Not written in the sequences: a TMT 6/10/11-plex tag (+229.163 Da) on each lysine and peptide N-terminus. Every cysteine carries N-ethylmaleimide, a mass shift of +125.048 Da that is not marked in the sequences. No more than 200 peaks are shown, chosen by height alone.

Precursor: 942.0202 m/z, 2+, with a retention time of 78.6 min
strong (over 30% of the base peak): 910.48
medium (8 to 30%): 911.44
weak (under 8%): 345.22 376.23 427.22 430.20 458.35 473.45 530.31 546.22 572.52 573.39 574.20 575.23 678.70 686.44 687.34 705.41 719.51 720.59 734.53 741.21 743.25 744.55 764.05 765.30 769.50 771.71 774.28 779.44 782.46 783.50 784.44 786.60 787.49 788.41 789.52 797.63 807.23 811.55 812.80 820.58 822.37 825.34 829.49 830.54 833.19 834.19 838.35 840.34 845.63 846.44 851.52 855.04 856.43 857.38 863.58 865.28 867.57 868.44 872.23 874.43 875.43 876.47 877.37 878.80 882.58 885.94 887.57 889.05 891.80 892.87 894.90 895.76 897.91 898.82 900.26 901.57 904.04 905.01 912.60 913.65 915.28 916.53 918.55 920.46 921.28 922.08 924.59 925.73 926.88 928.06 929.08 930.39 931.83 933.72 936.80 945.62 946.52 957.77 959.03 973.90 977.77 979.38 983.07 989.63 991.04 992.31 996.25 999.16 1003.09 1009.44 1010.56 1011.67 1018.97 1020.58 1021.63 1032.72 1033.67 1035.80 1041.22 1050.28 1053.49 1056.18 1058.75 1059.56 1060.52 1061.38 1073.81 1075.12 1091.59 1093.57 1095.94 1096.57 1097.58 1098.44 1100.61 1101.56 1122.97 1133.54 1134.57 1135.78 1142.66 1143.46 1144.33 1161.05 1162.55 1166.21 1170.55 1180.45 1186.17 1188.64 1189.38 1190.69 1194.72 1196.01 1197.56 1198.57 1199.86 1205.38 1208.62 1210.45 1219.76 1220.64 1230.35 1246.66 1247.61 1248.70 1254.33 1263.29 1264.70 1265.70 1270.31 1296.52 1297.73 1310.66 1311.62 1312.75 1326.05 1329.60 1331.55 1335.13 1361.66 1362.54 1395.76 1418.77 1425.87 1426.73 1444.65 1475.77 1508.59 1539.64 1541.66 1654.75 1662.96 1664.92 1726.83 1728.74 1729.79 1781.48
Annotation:
ion	m/z
y6	1009.44
y9	1310.66
b3	573.39
b4	686.44
b6	874.43
b9	1247.61
b6-H2O	856.43
b4 13C	687.34
b6-H2O 13C	857.38
b9 13C	1248.70
Possible identities:
* DIDITSPEFM(+15.99)IK (prob. 90%)
Modifications: oxidation on M10
Bond coverage: 4 of 11
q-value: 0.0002
Protein match: AHNAK nucleoprotein (Ahnak, E9Q616)
Residues: 173-184
Protein's organism: Mus musculus

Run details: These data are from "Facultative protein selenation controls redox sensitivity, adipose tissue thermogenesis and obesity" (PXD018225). The sample was obtained from Mus musculus. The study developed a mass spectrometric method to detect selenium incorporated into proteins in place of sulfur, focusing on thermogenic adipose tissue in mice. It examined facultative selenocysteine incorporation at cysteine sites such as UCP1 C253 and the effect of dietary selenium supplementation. Digestion protease: trypsin. The fragmentation method was CID, and the measurements were made on LTQ Orbitrap Velos. The fragment scans are low resolution (about ±0.5 m/z).